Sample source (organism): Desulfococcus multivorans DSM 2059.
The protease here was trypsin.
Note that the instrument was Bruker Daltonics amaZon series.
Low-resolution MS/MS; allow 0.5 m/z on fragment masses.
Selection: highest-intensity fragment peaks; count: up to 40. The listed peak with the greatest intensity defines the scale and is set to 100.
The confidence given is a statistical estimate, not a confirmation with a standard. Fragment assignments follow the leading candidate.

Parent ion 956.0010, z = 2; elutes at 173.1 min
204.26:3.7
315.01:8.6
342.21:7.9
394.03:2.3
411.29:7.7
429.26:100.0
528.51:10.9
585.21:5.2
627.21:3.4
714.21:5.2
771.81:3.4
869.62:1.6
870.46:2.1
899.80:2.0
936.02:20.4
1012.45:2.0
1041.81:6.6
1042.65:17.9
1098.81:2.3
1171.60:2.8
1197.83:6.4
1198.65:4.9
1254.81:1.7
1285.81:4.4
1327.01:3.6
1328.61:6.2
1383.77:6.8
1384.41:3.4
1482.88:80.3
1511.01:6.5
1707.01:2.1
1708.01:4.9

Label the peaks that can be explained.
ion	m/z
y2	204.26
y4	429.26
y5	528.51
y6	585.21
y10	1041.81
b8	870.46
b10	1098.81
b11	1197.83
b12	1327.01
b13	1383.77
b14	1482.88
b16	1708.01
y4-H2O	411.29
b11 M+1	1198.65

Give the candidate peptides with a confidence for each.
{"ALC[+57.0215]DVVLVDIVEGVPQGK": 0.99}

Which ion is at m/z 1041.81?
The identity of the m/z 1041.81 peak is y10: the last 10 residues (DIVEGVPQGK), charge 1+.

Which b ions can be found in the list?
b8, b10, b11, b12, b13, b14 and b16.

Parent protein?
Malate dehydrogenase (mdh, S7TQA2), residues 25 to 42.

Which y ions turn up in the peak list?
y2, y4, y5, y6 and y10.